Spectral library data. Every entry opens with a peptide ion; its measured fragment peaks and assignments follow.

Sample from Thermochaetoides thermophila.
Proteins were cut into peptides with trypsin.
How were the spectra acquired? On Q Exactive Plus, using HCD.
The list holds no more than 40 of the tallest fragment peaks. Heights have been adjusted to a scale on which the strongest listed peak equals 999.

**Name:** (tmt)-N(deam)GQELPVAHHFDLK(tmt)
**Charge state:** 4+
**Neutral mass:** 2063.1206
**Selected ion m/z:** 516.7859
| Product m/z | INTENSITY | annotation |
| :-: | :-: | :-: |
| 110.071 | 162 | imm. H |
| 120.080 | 98 | imm. F |
| 170.092 | 145 |  |
| 191.126 | 201 |  |
| 230.169 | 143 | cleaved tag |
| 248.180 | 82 |  |
| 257.170 | 105 |  |
| 293.170 | 181 |  |
| 345.196 | 89 | b_1 |
| 376.275 | 430 | y_1 |
| 390.749 | 80 |  |
| 402.217 | 117 | b_2 |
| 405.224 | 76 | internal-PVAH |
| 414.233 | 77 |  |
| 419.244 | 70 |  |
| 431.581 | 80 | y_9+++ |
| 444.760 | 137 | y_5++ |
| 447.311 | 205 |  |
| 489.359 | 210 | y_2 |
| 500.264 | 177 |  |
| 513.289 | 132 | y_6++ |
| 513.333 | 176 |  |
| 530.276 | 320 | b_3 |
| 546.380 | 160 |  |
| 548.807 | 140 | y_7++ |
| 561.325 | 135 |  |
| 585.333 | 86 |  |
| 598.341 | 136 | y_8++ |
| 604.385 | 159 | y_3 |
| 631.323 | 175 | a_4 |
| 646.868 | 781 | y_9++ |
| 659.318 | 999 | b_4 |
| 660.397 | 234 |  |
| 720.348 | 88 |  |
| 751.454 | 288 | y_4 |
| 772.402 | 128 | b_5 |
| 780.491 | 104 |  |
| 849.390 | 87 |  |
| 888.513 | 235 | y_5 |
| 903.443 | 110 |  |
//
Match confidence: 99%